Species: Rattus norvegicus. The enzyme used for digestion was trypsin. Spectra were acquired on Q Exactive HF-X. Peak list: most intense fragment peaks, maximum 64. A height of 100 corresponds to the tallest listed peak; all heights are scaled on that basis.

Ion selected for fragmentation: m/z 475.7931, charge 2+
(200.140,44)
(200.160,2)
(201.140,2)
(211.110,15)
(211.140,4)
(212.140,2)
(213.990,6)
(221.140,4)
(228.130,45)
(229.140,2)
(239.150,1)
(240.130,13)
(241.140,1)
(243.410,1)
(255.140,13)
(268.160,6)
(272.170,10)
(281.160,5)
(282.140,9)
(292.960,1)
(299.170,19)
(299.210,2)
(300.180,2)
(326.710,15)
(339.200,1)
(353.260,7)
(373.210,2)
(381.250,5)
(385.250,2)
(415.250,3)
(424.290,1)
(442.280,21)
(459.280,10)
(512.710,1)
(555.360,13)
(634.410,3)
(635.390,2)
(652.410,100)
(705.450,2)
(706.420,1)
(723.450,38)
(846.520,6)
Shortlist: {"NLAPLGIPR": "99%"}
Modifications: none | Formula: C43H75N13O11 | Theoretical neutral mass: 949.5709 Da | Share of listed intensity explained: 78% | Bond coverage: 6 of 8 | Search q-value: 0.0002 | Observed mass: 949.572 Da | Order taken from the database: N1-L2, P8-R9
Fragment ions: {"272.17": "y(2)", "385.25": "y(3)", "442.28": "y(4)", "555.36": "y(5)", "652.41": "y(6)", "326.71": "y(6)^2", "723.45": "y(7)", "228.13": "b(2)", "299.17": "b(3)", "635.39": "y(6)-NH3", "706.42": "y(7)-NH3", "211.11": "b(2)-NH3", "281.16": "b(3)-H2O", "282.14": "b(3)-NH3", "200.14": "a(2)", "339.20": "int(APLG)", "381.25": "int(PLGI)"}